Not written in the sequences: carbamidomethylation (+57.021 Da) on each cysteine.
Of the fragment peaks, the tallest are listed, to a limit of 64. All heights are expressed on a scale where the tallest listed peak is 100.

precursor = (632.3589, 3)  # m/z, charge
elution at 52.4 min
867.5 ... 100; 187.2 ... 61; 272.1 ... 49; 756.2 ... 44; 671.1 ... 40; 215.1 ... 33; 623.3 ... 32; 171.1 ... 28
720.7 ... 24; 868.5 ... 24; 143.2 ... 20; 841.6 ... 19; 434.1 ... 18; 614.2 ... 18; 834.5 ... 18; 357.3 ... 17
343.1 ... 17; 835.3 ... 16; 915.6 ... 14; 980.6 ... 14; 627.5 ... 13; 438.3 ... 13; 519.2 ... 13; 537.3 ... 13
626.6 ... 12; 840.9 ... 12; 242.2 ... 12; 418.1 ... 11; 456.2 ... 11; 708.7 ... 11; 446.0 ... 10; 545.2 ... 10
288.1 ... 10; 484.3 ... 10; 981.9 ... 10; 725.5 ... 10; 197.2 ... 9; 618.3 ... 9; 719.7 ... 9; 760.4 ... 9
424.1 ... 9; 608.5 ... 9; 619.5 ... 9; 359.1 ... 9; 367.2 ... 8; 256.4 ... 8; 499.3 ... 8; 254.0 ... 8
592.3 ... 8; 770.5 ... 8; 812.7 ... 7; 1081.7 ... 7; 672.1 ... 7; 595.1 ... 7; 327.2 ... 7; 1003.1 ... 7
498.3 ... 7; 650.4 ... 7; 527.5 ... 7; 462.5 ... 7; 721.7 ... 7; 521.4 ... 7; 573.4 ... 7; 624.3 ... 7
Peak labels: 498.3 (y4) | 770.5 (y7) | 867.5 (y8) | 980.6 (y9) | 1081.7 (y10) | 627.5 (y12²⁺) | 671.1 (y13²⁺) | 720.7 (y14²⁺) | 756.2 (y15²⁺) | 840.9 (y17²⁺) | 215.1 (b2) | 456.2 (b5) | 915.6 (b10) | 197.2 (b2-H2O) | 367.2 (b4-H2O) | 438.3 (b5-H2O) | 537.3 (b6-H2O) | 187.2 (a2) | 272.1 (y2 or b3) | 357.3 (y6²⁺ or a4) | 868.5 (y8 13C)
Match: TLGIAVSTATIPGSKPEPR (very strong, 99%)
Precursor mass error: +1.3 ppm
Bond coverage: 10 of 18
Residues whose order the peaks leave open: T1-L2, G3-I4, T8-A9, G13-K15, P16-R19

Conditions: The sample material stems from Methylorubrum extorquens PA1. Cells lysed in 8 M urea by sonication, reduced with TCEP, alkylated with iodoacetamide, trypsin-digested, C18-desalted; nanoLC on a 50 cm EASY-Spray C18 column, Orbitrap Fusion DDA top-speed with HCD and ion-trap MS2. Sample conditions: strain: PA1; material: bacterial cells; setting: in planta (Arabidopsis thaliana phyllosphere). The proteins had been digested by trypsin. Spectra were acquired by HCD fragmentation; the instrument was Orbitrap Fusion. Fragment tolerance: 0.5 m/z.